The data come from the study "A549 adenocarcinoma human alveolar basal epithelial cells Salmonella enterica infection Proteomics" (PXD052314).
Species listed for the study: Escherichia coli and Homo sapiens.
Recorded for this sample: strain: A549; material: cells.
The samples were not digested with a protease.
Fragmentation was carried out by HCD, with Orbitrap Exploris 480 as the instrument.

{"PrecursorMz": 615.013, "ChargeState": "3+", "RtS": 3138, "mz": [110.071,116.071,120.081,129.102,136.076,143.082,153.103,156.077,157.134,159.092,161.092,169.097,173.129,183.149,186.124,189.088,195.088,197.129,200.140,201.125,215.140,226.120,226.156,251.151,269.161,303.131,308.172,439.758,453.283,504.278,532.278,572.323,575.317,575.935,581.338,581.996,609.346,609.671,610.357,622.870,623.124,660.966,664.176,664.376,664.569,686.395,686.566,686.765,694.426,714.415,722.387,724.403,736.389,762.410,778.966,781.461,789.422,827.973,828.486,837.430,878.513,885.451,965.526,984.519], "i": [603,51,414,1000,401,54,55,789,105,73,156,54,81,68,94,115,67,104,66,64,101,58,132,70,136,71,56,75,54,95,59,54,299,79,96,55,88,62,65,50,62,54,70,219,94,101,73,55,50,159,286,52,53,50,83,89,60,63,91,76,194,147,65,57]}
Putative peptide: TSNLGHLNKPSIQALIH
Est. probability: 0.99
Mods: none
Chemical formula: C81H135N25O24
Calculated mass: 1842.0112 Da
Bond coverage: 11 of 16
Taxon: Homo sapiens
Labelled peaks:
Imm-H 110.071
y1 156.077
a2 161.092
b2 189.088
y2-H2O 251.151
y2 269.161
b3 303.131
internal LGH 308.172
y8 2+ 439.758
y4 453.283
y5 581.338
prec-NH3 3+ 609.346
internal PSIQAL 610.357
y6 694.426
y13 2+ 714.415
b14-H2O 2+ 722.387
y7 781.461
y15 2+ 827.973
b8 837.430
y8 878.513
b9 965.526